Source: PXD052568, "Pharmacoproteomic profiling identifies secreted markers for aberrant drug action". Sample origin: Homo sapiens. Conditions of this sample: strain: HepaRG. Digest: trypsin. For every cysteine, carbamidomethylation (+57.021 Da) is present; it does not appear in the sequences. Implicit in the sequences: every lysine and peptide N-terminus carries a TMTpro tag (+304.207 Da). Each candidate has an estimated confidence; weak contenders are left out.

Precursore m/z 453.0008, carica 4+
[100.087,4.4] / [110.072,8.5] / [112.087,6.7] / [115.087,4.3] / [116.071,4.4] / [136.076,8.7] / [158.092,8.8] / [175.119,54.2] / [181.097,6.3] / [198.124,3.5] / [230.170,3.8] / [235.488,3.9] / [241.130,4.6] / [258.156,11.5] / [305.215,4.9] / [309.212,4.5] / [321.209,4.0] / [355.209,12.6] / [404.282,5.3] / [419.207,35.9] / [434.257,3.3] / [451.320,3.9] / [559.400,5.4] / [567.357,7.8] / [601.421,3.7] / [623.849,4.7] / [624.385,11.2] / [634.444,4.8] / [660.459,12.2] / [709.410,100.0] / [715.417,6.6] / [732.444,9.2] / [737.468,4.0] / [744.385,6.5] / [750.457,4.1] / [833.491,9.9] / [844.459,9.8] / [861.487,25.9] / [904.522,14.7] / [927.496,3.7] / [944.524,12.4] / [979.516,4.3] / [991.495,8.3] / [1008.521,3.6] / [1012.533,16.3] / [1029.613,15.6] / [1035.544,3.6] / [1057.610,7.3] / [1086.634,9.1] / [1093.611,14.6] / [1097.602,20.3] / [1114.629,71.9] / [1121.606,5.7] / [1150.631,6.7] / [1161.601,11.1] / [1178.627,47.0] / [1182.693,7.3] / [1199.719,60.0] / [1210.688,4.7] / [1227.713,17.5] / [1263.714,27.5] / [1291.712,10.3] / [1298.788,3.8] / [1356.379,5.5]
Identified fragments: 112.087 immonium R-NH3 | 158.092 y1-NH3 | 175.119 y1 | 258.156 y2-CH4SO | 305.215 cleaved tag | 309.212 b2²⁺ | 355.209 y3-CH4SO | 419.207 y3 | 624.385 y6-CH4SO | 715.417 b3-NH3 | 732.444 b3 | 737.468 y7-CH4SO | 833.491 a4 | 844.459 b4-NH3 | 861.487 b4 | 944.524 b5-CH4SO | 991.495 b5-NH3 | 1008.521 b5 | 1057.610 b6-CH4SO | 1093.611 a6 | 1114.629 b7-CH4SO | 1121.606 b6 | 1150.631 a7 | 1161.601 b7-NH3 | 1178.627 b7 | 1227.713 b8-CH4SO | 1263.714 a8 | 1291.712 b8
Rank 1: RRDEM(ox)LGLVPM(ox)R, probability 99%
Mods: oxidation on M5 and oxidation on M11; Matched intensity: 54%; Bond coverage: 9 of 11; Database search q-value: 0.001; Protein's organism: Homo sapiens; Precursor neutral mass: 1807.974 Da; Order not shown by the fragments: R1-R2, P10-M11